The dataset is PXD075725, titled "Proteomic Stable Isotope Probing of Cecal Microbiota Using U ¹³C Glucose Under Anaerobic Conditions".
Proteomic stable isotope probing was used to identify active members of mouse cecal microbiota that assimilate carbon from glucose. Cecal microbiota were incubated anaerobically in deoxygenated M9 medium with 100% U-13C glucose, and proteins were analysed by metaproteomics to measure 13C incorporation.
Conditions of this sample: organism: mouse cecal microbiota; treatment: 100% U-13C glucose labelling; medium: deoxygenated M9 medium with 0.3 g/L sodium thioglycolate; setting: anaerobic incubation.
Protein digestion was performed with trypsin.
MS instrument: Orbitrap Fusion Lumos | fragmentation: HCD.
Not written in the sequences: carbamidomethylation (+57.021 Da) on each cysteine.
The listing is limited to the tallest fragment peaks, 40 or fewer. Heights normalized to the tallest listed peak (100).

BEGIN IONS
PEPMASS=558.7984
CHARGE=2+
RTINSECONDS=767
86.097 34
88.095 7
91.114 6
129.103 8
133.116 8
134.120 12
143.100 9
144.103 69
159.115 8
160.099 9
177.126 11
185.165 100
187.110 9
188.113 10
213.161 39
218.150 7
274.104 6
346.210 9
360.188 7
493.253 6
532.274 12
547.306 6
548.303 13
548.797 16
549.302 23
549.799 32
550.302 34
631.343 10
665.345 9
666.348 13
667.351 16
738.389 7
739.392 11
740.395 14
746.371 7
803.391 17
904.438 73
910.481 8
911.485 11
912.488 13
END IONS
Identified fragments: 185.165: a2, 904.438: y9, 213.161: b2, 86.097: immonium L/I, 550.302: parent-H2O++ M+1, 549.799: parent-H2O++, 803.391: y8, 666.348: b7-H2O, 631.343: y6, 129.103: y1-H2O, 746.371: y7, 218.150: y2, 493.253: y10-H2O++, 274.104: internal TGD
Assignment: IVTGDTPNTAK - secure
Mods: none; Calculated mass: 1115.5823 Da; Mass error: -0.0 ppm; Explained intensity: 54%; Cleavages seen: 5 of 10; Measured neutral mass: 1115.582 Da; Residues whose order the peaks leave open: I1-V2, T6-T9, A10-K11